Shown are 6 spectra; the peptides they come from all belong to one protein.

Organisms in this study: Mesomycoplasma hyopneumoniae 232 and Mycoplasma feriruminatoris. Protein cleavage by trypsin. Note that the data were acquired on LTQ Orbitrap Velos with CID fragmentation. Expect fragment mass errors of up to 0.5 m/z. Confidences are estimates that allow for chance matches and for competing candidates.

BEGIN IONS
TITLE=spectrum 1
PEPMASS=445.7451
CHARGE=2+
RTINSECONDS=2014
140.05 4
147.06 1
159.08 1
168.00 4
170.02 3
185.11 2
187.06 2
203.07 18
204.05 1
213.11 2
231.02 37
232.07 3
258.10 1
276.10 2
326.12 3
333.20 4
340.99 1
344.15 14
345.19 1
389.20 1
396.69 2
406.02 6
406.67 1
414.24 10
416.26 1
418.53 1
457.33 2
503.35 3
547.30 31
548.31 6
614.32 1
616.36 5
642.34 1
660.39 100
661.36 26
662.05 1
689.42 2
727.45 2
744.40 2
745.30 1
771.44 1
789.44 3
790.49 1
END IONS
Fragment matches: 333.20 = y3, 547.30 = y5, 660.39 = y6, 789.44 = y7, 231.02 = b2, 344.15 = b3, 326.12 = b3-H2O, 203.07 = a2, 548.31 = y5 M+1, 661.36 = y6 M+1, 790.49 = y7 M+1
Match: TELITGEK
Est. probability: 99%

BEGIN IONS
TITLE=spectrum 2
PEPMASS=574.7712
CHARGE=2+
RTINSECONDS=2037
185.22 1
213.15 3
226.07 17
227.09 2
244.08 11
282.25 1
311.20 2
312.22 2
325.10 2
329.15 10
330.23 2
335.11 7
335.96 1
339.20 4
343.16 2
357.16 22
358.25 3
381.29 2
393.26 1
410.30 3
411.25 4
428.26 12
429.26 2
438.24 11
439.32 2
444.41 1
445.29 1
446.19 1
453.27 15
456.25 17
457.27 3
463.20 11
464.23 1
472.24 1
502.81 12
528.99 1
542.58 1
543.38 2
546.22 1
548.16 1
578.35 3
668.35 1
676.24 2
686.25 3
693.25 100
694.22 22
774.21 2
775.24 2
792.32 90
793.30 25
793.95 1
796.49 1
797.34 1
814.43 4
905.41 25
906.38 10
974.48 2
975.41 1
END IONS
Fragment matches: 335.11 = y2, 463.20 = y3, 578.35 = y4, 693.25 = y5, 792.32 = y6, 905.41 = y7, 453.27 = y7++, 502.81 = y8++, 244.08 = b3, 357.16 = b4, 456.25 = b5, 686.25 = b7, 814.43 = b8, 974.48 = b9, 775.24 = y6-NH3, 226.07 = b3-H2O, 339.20 = b4-H2O, 438.24 = b5-H2O, 329.15 = a4, 428.26 = a5, 543.38 = a6, 358.25 = b4 M+1, 439.32 = b5-H2O M+1, 457.27 = b5 M+1, 464.23 = y3 M+1, 694.22 = y5 M+1, 793.30 = y6 M+1, 906.38 = y7 M+1, 975.41 = b9 M+1
Match: GSVIVDDQC[Carbamidomethyl]R
Est. probability: 99%

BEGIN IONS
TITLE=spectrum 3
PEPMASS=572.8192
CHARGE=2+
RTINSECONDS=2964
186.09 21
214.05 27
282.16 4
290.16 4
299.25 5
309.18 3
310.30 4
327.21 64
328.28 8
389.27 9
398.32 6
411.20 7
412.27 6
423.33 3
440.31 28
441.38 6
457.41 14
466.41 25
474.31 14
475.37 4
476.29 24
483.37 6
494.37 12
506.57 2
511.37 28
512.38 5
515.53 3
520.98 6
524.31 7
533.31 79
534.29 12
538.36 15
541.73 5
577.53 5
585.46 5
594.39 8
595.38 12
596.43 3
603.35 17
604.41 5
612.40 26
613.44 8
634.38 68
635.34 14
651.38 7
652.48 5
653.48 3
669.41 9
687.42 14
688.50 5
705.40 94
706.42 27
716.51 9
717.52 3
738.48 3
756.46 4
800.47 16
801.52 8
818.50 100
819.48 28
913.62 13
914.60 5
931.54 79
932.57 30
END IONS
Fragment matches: 290.16 = y2, 389.27 = y3, 476.29 = y4, 533.31 = y5, 634.38 = y6, 705.40 = y7, 818.50 = y8, 931.54 = y9, 466.41 = y9++, 214.05 = b2, 327.21 = b3, 440.31 = b4, 511.37 = b5, 612.40 = b6, 669.41 = b7, 756.46 = b8, 687.42 = y7-H2O, 800.47 = y8-H2O, 913.62 = y9-H2O, 457.41 = y9-H2O++, 310.30 = b3-NH3, 423.33 = b4-NH3, 494.37 = b5-NH3, 594.39 = b6-H2O, 595.38 = b6-NH3, 651.38 = b7-H2O, 738.48 = b8-H2O, 186.09 = a2, 299.25 = a3, 483.37 = a5, 441.38 = b4 M+1, 512.38 = b5 M+1, 534.29 = y5 M+1, 596.43 = b6-NH3 M+1, 613.44 = b6 M+1, 635.34 = y6 M+1, 688.50 = y7-H2O M+1, 706.42 = y7 M+1, 801.52 = y8-H2O M+1, 819.48 = y8 M+1, 932.57 = y9 M+1
Match: NVILATGSVDR
Est. probability: 99%

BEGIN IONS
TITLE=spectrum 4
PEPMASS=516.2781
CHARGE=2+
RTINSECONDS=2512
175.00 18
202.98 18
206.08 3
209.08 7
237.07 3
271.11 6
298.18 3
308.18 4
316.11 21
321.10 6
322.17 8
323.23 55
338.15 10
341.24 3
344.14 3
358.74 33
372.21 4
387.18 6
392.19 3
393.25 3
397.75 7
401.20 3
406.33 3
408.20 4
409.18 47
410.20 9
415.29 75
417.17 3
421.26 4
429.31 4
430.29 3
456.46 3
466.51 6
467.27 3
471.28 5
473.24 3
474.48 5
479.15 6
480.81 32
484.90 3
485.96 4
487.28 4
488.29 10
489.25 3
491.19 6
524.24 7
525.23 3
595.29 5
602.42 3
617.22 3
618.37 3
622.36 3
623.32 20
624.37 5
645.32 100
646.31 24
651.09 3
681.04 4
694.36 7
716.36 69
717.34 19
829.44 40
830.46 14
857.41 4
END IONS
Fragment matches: 338.15 = y2, 409.18 = y3, 645.32 = y5, 323.23 = y5++, 716.36 = y6, 358.74 = y6++, 829.44 = y7, 415.29 = y7++, 480.81 = y8++, 202.98 = b2, 316.11 = b3, 387.18 = b4, 524.24 = b5, 623.32 = b6, 694.36 = b7, 857.41 = b8, 321.10 = y2-NH3, 392.19 = y3-NH3, 491.19 = y4-NH3, 298.18 = b3-H2O, 595.29 = a6, 175.00 = y1 or a2, 410.20 = y3 M+1, 525.23 = b5 M+1, 624.37 = b6 M+1, 646.31 = y5 M+1, 717.34 = y6 M+1, 830.46 = y7 M+1
Match: AMLAHVAYR
Est. probability: 99%

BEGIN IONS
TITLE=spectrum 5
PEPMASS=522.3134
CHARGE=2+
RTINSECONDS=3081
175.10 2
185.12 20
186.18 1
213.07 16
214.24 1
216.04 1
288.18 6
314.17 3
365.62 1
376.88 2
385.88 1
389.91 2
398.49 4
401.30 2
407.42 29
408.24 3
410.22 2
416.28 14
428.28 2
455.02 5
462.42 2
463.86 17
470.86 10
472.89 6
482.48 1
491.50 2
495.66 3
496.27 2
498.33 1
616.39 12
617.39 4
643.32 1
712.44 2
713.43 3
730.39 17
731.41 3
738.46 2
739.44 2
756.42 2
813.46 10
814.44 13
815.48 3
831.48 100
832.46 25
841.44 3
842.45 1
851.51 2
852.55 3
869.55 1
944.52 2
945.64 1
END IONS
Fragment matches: 175.10 = y1, 288.18 = y2, 401.30 = y3, 616.39 = y5, 730.39 = y6, 831.48 = y7, 416.28 = y7++, 472.89 = y8++, 213.07 = b2, 314.17 = b3, 643.32 = b6, 756.42 = b7, 713.43 = y6-NH3, 813.46 = y7-H2O, 814.44 = y7-NH3, 407.42 = y7-H2O++, 463.86 = y8-H2O++, 739.44 = b7-NH3, 851.51 = b8-H2O, 852.55 = b8-NH3, 185.12 = a2, 841.44 = a8, 617.39 = y5 M+1, 731.41 = y6 M+1, 815.48 = y7-NH3 M+1, 832.46 = y7 M+1
Match: VITNTNILR
Est. probability: 99%

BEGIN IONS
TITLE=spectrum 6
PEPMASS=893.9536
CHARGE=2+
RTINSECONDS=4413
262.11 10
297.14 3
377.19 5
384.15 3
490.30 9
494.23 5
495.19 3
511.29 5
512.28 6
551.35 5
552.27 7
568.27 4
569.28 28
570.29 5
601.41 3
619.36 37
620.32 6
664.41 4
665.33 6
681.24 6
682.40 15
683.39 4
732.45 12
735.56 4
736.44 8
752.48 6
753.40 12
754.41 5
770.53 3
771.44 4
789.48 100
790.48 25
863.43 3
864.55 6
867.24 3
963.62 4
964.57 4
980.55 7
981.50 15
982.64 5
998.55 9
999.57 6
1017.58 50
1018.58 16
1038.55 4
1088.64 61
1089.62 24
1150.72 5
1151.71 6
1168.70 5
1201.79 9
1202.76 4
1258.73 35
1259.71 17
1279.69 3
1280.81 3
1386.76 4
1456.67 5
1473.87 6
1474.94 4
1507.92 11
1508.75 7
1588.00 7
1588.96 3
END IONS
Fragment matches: 262.11 = y2, 377.19 = y3, 490.30 = y4, 619.36 = y5, 732.45 = y6, 789.48 = y7, 1017.58 = y9, 1088.64 = y10, 1201.79 = y11, 1258.73 = y12, 1386.76 = y13, 1473.87 = y14, 770.53 = b8, 998.55 = b10, 1168.70 = b12, 771.44 = y7-H2O, 297.14 = b3-NH3, 384.15 = b4-NH3, 511.29 = b5-H2O, 512.28 = b5-NH3, 568.27 = b6-H2O, 569.28 = b6-NH3, 682.40 = b7-NH3, 752.48 = b8-H2O, 753.40 = b8-NH3, 980.55 = b10-H2O, 981.50 = b10-NH3, 1038.55 = b11-NH3, 1150.72 = b12-H2O, 1151.71 = b12-NH3, 1279.69 = b13-H2O, 1507.92 = b15-H2O, 570.29 = b6-NH3 M+1, 620.32 = y5 M+1, 683.39 = b7-NH3 M+1, 754.41 = b8-NH3 M+1, 790.48 = y7 M+1, 982.64 = b10-NH3 M+1, 1018.58 = y9 M+1, 1089.62 = y10 M+1, 1202.76 = y11 M+1, 1259.71 = y12 M+1, 1474.94 = y14 M+1
Match: QANSQGLAEVGIELDSR
Est. probability: 99%

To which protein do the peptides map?
Dihydrolipoyl dehydrogenase (pdhD, Q600F1, Mesomycoplasma hyopneumoniae).

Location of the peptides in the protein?
NVILATGSVDR (290-300), VITNTNILR (387-395), TELITGEK (409-416), QANSQGLAEVGIELDSR (424-440), GSVIVDDQCR (441-450), AMLAHVAYR (466-474).

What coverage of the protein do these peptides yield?
That is 64 of 615 residues, so 10%.